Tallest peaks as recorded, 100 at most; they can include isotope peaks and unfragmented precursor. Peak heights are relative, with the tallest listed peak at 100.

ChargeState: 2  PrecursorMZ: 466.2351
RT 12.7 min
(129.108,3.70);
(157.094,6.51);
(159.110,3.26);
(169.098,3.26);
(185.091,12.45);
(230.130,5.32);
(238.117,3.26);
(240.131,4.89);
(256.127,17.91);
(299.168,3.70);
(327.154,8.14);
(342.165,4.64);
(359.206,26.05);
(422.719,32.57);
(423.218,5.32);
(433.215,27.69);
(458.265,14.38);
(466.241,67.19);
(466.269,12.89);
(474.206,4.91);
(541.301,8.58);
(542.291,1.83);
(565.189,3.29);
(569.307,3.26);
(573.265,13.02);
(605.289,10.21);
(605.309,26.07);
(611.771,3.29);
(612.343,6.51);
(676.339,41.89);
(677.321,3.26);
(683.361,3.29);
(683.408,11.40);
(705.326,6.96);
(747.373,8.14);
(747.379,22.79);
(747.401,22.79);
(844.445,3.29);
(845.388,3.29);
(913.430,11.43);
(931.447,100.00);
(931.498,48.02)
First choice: SPAAM(ox)VPSR 99%
Precursor error: -3.9 ppm | Share of listed intensity explained: 39% | Bond coverage: 6 of 8 | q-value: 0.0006 | Source protein: CDC50 family protein, LEM3 family (X801_08682, A0A1S8WM47) | Residues: 39-47 | Taxon: Opisthorchis viverrini | Residues whose order the peaks leave open: P7-R9
Peak annotations: a2 at 157.094; internal PA at 169.098; b2 at 185.091; b3-18 at 238.117; internal PAA at 240.131; b3 at 256.127; y3 at 359.206; y8^2 at 422.719; y8^2 M+1 at 423.218; y4 at 458.265; b5 at 474.206; b6 at 573.265; y5 at 605.309; y6-64 at 612.343; y6 at 676.339; y7 at 747.379; y8 at 844.445

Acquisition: The sample is from Opisthorchis viverrini. 15k EVs trypsin-shaved for surface peptides; sonicated to release cargo; pellet solubilised in Triton X-100/SDS for membrane proteins; SDS-PAGE in-gel digestion; Zip-Tip desalting; nanoLC C18 3-40% acetonitrile gradient; TripleTOF 6600 positive-mode IDA. The sample: material: extracellular vesicles pelleting at 15,000 g (microvesicles); extract: EV cargo (luminal) proteins. The proteins underwent trypsin digestion. Acquisition instrument: TripleTOF 6600.